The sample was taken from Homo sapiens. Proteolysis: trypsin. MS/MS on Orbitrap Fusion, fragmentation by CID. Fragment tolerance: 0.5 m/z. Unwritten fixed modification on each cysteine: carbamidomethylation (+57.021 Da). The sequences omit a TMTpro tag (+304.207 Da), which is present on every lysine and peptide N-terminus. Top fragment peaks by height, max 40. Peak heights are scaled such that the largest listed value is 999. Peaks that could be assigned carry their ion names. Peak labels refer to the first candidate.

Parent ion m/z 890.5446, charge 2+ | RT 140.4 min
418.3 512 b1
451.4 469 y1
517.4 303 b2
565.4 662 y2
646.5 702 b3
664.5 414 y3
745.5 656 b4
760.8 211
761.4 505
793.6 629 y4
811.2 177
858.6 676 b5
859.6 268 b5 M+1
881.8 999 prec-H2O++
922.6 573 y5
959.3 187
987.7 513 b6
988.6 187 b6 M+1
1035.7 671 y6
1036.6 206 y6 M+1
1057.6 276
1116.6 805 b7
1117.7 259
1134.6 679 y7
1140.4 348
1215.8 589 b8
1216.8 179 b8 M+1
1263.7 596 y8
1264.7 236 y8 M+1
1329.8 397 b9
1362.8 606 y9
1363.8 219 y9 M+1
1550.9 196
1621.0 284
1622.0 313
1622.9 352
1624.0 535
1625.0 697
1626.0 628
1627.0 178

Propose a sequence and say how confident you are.
LVEVIEEVNK
Match confidence: almost certain, 99%

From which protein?
Shootin-1 (SHTN1, A0MZ66), residues 172 to 181.